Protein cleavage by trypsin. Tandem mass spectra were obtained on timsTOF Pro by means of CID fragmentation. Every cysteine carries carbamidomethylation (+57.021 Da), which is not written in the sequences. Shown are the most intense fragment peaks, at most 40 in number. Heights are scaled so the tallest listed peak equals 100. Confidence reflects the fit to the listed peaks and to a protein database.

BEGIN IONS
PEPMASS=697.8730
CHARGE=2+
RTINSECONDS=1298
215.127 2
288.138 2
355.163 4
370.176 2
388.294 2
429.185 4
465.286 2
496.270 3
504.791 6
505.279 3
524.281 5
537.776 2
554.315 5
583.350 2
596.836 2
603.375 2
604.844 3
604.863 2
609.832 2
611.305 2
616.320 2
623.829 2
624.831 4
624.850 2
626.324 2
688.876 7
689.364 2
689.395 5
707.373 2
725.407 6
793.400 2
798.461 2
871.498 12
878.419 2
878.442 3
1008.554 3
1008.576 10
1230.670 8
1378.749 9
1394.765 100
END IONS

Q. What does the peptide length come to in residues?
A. 11 residues in total.

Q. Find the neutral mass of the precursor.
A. It is 1393.731 Da, since (m/z − 1.00728) × 2 gives that value.

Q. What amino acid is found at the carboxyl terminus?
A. Lysine, written K.

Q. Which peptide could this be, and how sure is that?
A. WTVHPQEEKLK
Confidence: 99%

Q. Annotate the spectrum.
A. b2 288.138, y3 388.294, y8-NH3++ 496.270, y8++ 504.791, y9++ 554.315, y10++ 604.844, b10-NH3++ 616.320, b10++ 624.831, parent-H2O++ 688.876, parent-NH3++ 689.364, y7 871.498, b7 878.419, y8 1008.554, parent 1394.765

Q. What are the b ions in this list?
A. b2, b7 and b10.

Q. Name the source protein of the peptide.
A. Probable acyl-CoA dehydrogenase IBR3 (IBR3, Q8RWZ3), residues 438 to 448 (shared; other genes: 2).